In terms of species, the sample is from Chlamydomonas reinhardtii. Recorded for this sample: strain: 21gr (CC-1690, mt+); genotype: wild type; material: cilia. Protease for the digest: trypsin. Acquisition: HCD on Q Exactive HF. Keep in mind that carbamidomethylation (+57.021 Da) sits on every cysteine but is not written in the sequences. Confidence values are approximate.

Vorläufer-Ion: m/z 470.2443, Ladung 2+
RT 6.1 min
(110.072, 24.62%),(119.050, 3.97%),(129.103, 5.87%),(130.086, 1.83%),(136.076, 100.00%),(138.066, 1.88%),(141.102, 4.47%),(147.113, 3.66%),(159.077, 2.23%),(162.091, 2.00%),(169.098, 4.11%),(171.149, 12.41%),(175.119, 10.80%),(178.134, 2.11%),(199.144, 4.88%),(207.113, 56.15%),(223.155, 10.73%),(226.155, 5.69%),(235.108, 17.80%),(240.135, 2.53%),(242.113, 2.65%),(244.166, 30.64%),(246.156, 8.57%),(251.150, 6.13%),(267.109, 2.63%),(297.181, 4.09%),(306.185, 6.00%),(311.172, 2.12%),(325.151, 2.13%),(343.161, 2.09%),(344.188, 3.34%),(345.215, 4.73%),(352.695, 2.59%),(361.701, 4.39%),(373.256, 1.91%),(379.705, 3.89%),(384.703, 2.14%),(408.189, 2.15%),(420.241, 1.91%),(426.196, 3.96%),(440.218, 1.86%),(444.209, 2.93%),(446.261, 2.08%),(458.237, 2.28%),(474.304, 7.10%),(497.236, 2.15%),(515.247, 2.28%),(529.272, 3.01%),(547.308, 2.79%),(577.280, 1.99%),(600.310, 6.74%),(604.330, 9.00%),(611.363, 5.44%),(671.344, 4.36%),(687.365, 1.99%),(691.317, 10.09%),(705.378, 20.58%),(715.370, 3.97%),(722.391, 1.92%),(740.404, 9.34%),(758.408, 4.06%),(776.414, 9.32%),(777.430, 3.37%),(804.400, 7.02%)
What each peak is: y1 = 147.113, y2 = 244.166, y3 = 345.215, y4 = 446.261, y5 = 547.308, y6 = 604.330, y7 = 705.378, y8 = 776.414, b2 = 235.108, y1-H2O = 129.103, y1-NH3 = 130.086, y2-H2O = 226.155, y7-H2O = 687.365, y7-H2O++ = 344.188, y8-H2O = 758.408, y8-H2O++ = 379.705, a2 = 207.113, int(TG) = 159.077, Imm-Y = 136.076
Proposed peptides:
- YATGTTTPK - 99%
Modifications: none; Monoisotopic mass: 938.4709 Da; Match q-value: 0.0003